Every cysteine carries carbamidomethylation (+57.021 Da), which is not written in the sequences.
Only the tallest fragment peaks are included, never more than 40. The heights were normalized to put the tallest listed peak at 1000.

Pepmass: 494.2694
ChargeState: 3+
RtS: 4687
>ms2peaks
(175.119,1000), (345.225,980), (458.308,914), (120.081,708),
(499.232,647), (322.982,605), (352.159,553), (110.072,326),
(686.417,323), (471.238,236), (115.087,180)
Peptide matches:
* VDHFPAQDLLAVR, probability 99%
Modifications: none; Molecular formula: C67H105N19O19; Calculated monoisotopic mass: 1479.7834 Da; Bonds covered: 6 of 12; Order not shown by the fragments: V1-H3, P5-Q7, D8-L9, A11-V12
Annotated peaks: 175.12 = y1, 345.23 = y3, 458.31 = y4, 686.42 = y6, 352.16 = b3, 499.23 = b4, 471.24 = a4, 110.07 = immonium H, 120.08 = immonium F

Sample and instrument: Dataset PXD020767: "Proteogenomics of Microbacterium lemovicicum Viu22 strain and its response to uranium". Sample organism: Microbacterium sp. LEw-1055. Recorded for this sample: strain: Viu22. The digesting enzyme was trypsin. Run on Q Exactive HF.